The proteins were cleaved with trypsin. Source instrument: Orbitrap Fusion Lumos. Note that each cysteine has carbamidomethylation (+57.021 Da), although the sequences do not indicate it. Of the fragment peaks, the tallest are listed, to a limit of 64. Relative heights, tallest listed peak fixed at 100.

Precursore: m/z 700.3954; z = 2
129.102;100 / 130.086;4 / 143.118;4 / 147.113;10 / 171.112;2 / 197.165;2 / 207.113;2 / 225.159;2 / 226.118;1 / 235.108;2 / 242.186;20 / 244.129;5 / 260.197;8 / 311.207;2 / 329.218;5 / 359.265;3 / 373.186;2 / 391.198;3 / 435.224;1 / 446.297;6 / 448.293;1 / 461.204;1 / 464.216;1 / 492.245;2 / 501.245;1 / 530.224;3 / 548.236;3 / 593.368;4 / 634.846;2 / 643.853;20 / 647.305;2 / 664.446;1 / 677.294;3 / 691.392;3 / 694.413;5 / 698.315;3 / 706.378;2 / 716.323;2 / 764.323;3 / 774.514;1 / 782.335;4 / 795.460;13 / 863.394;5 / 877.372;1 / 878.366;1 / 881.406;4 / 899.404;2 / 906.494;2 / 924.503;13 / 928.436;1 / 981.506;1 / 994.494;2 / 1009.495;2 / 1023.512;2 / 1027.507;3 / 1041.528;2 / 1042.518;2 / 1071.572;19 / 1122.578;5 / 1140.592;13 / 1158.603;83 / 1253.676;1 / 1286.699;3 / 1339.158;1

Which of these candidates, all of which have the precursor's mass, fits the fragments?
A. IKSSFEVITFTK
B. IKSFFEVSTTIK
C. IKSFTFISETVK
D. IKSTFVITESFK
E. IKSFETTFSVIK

Select E (IKSFETTFSVIK). Count of matched b and y ions: 8 for A, 11 for B, 9 for C, 8 for D and 18 for E.

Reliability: 99%
Annotation: 129.102 y1-H2O+, 130.086 y1-NH3+, 147.113 y1+, 207.113 SF-CO internal, 225.159 b2-NH3+, 235.108 SF internal, 242.186 b2+, 260.197 y2+, 311.207 b3-H2O+, 329.218 b3+, 359.265 y3+, 435.224 TFSV internal, 446.297 y4+, 492.245 KSFE internal, 593.368 y5+, 634.846 y11-H2O++, 643.853 y11++, 691.392 parent-H2O++, 694.413 y6+, 706.378 b6+, 795.460 y7+, 906.494 y8-H2O+, 924.503 y8+, 1023.512 b9-H2O+, 1041.528 b9+, 1071.572 y9+, 1122.578 b10-H2O+, 1140.592 b10+, 1158.603 y10+, 1253.676 b11+, 1286.699 y11+